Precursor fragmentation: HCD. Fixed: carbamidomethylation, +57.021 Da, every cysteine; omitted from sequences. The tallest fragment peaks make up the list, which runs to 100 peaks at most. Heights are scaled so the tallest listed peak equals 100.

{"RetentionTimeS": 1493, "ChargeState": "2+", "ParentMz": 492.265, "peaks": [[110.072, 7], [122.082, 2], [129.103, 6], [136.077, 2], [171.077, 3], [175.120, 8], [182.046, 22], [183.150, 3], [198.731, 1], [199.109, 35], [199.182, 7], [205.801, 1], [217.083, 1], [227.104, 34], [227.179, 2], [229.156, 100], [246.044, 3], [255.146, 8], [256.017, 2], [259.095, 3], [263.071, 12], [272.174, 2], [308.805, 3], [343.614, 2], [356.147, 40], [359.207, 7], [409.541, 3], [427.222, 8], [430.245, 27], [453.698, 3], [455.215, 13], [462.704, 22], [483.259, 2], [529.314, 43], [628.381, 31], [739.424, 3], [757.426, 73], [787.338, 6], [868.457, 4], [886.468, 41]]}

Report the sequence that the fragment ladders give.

Precursor at m/z 492.265 and 2+, hence neutral mass 982.515 Da.

y ladder (C-terminus first), start = water + proton (19.018):
y1 175.120: +156.102 = R
y2 272.174: +97.054 = P
y3 359.207: +87.033 = S
y4 430.245: +71.038 = A
y5 529.314: +99.069 = V
y6 628.381: +99.067 = V
y7 757.426: +129.045 = E
y8 886.468: +129.042 = E
Subtracting the last y ion from MH+: 97.05 = P

b series, reading in from the N-terminus, initial value a proton (1.007):
b2 227.104: +226.097 = a gap consistent with E + P
b3 356.147: +129.043 = E
b4 455.215: +99.068 = V

Match = PEEVVASPR, mass (calc.) = 982.508 Da.

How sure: 99%
Peak labels:
ion	m/z
y1	175.12
a2	199.11
b2	227.10
y2-NH3	255.15
int(EE)	259.10
y2	272.17
b3	356.15
y3	359.21
a4	427.22
y4	430.25
b4	455.22
p-H2O++	483.26
y5	529.31
y6	628.38
y7	757.43
y8-H2O	868.46
y8	886.47